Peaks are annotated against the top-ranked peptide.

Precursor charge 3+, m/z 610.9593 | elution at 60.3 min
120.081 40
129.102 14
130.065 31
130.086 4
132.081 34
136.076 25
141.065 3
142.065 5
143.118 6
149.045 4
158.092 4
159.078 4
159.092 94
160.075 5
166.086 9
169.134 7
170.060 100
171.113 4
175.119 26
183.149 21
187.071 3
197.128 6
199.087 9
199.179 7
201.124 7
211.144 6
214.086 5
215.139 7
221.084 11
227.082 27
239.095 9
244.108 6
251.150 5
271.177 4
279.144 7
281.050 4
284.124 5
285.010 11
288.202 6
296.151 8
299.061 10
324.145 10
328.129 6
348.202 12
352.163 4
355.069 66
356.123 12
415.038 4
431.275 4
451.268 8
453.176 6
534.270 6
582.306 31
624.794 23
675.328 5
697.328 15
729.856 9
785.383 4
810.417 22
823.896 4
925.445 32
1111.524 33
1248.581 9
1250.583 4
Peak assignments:
136.076 immonium Y
158.092 y1-NH3
159.092 immonium W
175.119 y1
244.108 b2
271.177 y2-NH3
284.124 internal GEP
288.202 y2
348.202 internal PIH
451.268 y3
582.306 y4
624.794 y9++
697.328 y5
729.856 y11++
785.383 y12-H2O++
810.417 y6
925.445 y7
1111.524 y8
1248.581 y9
Proposed peptide: WGEPIHWDLDMYIR (very strong)
Modifications: none
Chemical formula: C86H119N21O22S
Explained intensity: 39%
Precursor neutral mass: 1829.856 Da
Peptide ends: one end was not made by the enzyme
Residues whose order the peaks leave open: W1-G2, P4-I5

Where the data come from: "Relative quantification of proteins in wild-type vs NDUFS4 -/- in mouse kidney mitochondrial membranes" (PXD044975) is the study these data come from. The sample comes from Mus musculus. Conditions of this sample: material: kidney mitochondrial membranes; genotype: Ndufs4 knockout (-/-); health: Leigh syndrome model; time: age 4-5 weeks. The enzyme used for digestion was trypsin. Instrument: Q Exactive HF; fragmentation: HCD.